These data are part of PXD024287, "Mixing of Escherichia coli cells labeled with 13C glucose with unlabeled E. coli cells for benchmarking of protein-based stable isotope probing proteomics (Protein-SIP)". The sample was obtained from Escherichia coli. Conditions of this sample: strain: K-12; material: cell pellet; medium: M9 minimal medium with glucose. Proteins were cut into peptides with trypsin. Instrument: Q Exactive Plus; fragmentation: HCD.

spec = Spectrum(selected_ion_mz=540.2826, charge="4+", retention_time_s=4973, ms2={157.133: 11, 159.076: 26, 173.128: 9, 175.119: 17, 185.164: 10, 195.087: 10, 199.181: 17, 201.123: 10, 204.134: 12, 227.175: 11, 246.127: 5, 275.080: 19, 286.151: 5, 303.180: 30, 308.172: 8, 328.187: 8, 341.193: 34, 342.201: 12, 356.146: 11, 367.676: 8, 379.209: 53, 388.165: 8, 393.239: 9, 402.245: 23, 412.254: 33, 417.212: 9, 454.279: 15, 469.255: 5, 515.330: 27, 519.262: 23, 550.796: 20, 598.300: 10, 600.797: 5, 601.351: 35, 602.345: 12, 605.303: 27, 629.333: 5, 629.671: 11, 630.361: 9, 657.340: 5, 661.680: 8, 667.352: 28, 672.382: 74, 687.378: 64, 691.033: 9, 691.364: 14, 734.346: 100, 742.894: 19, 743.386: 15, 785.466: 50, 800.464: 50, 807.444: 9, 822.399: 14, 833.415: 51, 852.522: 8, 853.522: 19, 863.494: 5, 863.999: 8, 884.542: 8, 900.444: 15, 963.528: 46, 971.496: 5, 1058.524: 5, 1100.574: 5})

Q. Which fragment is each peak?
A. y1 +R at 175.12; y2 +Q at 303.18; y3 +V at 402.25; y4 +L at 515.33; y5 +D at 630.36; y6 +G at 687.38; y7 +I at 800.46; y8 +Y at 963.53; y9 +H at 1100.57; y9 2+ at 550.80; y13 2+ at 742.89; y15 2+ +LK at 863.49; y16 3+ +C(+57.02) at 629.33; y17 3+ +N at 667.35; y18 3+ +A at 691.03; b2 +SA at 159.08; b10 at 1058.52; b11 2+ +H at 598.30; b15 2+ at 822.40; y2-NH3 at 286.15; internal-DLV at 328.19; internal-NC(+57.02)L at 388.17; y16 3+ 13C at 629.67; y18 3+ 13C at 691.36; y15 2+ 13C at 864.00

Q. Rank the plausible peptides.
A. SANC(+57.02)LKAEAIHYIGDLVQR (confidence 99%)
Probable second peptide in the scan: HGLAPEEVLAFIHGK [z=3] - b2 at 195.09; y2 at 204.13; b3 at 308.17; y3 at 341.19; b4 at 379.21; y4 at 454.28; b6 at 605.30; y6 at 672.38; b7 at 734.35; y7 at 785.47; b8 at 833.42; y8 at 884.54